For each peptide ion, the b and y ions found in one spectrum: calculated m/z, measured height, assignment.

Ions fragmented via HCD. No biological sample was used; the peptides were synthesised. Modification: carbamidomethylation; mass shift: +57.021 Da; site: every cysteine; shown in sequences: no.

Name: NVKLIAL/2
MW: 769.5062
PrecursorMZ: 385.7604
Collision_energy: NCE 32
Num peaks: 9
132.102 100 y1
203.139 35 y2
214.119 19 b2
316.223 3 y3
342.214 15 b3
455.298 62 b4
557.402 21 y5
568.382 22 b5
639.419 11 b6

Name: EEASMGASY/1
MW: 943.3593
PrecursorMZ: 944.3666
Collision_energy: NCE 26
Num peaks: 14
182.081 3 y1
259.092 17 b2
269.113 27 y2
330.130 43 b3
340.150 7 y3
397.172 20 y4
417.162 38 b4
528.212 80 y5
548.202 33 b5
605.224 48 b6
615.244 51 y6
676.261 100 b7
686.281 33 y7
763.293 50 b8

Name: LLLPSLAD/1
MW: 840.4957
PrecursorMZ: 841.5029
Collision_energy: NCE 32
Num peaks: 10
205.082 6 y2
227.175 31 b2
318.166 11 y3
340.259 6 b3
405.198 5 y4
502.251 100 y5
524.344 11 b5
615.335 16 y6
637.428 3 b6
708.465 2 b7

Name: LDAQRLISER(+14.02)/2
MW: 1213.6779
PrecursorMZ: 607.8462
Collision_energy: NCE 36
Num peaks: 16
189.135 21 y1
229.118 7 b2
300.155 2 b3
318.177 1 y2
394.243 2 y6^2
405.209 8 y3
458.272 2 y7^2
493.791 100 y8^2
518.293 8 y4
551.304 3 y9^2
584.315 4 b5
631.377 12 y5
697.399 2 b6
810.483 3 b7
897.515 2 b8
1026.558 7 b9

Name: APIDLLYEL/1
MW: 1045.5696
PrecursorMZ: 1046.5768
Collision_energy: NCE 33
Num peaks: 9
169.097 20 b2
261.145 2 y2
282.181 9 b3
397.208 100 b4
424.208 4 y3
510.292 67 b5
623.376 26 b6
786.440 5 b7
915.482 3 b8

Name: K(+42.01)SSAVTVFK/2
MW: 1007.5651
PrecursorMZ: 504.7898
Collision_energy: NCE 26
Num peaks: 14
147.113 13 y1
258.145 40 b2
294.181 28 y2
345.177 11 b3
393.250 7 y3
416.214 4 b4
494.297 18 y4
515.282 5 b5
593.366 12 y5
616.330 3 b6
664.403 15 y6
715.398 3 b7
751.435 100 y7
838.467 65 y8

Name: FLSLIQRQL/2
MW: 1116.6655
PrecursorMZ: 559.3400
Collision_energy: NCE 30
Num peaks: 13
132.102 1 y1
261.160 32 b2
329.206 2 y5^2
348.192 14 b3
416.262 8 y3
461.276 3 b4
493.793 2 b8^2
544.320 33 y4
657.404 32 y5
770.488 15 y6
857.520 100 y7
858.520 35 b7
970.604 5 y8

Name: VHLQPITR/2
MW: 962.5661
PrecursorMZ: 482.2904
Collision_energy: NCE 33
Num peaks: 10
175.119 21 y1
237.135 54 b2
276.167 2 y2
350.219 17 b3
432.756 43 y7^2
478.277 3 b4
486.303 37 y4
614.362 37 y5
727.446 100 y6
864.505 2 y7

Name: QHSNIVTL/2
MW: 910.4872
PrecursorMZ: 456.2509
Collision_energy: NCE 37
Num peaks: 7
132.102 100 y1
233.150 79 y2
266.125 32 b2
353.157 9 b3
467.200 31 b4
580.284 32 b5
780.400 38 b7

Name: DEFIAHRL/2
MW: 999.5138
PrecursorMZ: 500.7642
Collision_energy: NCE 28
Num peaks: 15
132.102 2 y1
245.077 62 b2
248.653 2 y4^2
288.203 7 y2
305.195 7 y5^2
378.729 30 y6^2
392.145 37 b3
425.262 25 y3
435.217 4 b7^2
443.251 6 y7^2
496.299 100 y4
505.229 5 b4
609.383 55 y5
713.325 1 b6
756.452 37 y6

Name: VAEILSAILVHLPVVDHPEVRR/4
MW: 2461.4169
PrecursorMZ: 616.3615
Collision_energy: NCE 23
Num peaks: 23
171.113 22 b2
175.119 3 y1
300.155 12 b3
397.225 14 y6^2
413.239 10 b4
526.324 5 b5
555.990 3 y14^3
573.848 3 b11^2
593.684 7 y15^3
602.333 9 y10^2
617.363 12 y16^3
646.374 49 y17^3
658.875 2 y11^2
684.069 65 y18^3
684.393 51 b7
721.764 39 y19^3
727.405 5 y12^2
764.778 100 y20^3
776.939 3 y13^2
788.457 40 y21^3
793.443 3 y6
833.481 7 y14^2
969.058 4 y17^2

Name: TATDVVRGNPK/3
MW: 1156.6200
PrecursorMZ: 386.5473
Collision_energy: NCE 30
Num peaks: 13
147.113 10 y1
173.092 24 b2
244.166 35 y2
335.703 3 y6^2
385.238 33 y7^2
415.230 4 y4
442.751 20 y8^2
493.275 100 y9^2
528.793 41 y10^2
571.331 6 y5
670.399 13 y6
769.468 10 y7
884.495 10 y8

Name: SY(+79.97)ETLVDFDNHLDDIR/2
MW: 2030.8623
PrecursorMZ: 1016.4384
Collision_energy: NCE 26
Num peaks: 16
175.119 15 y1
288.203 76 y2
403.230 10 y3
460.112 13 b3
561.159 16 b4
631.341 9 y5
674.243 32 b5
773.312 10 b6
786.886 14 y13^2
851.408 13 y14^2
882.443 16 y7
997.470 21 y8
1144.538 48 y9
1259.565 100 y10
1358.634 51 y11
1744.674 11 b14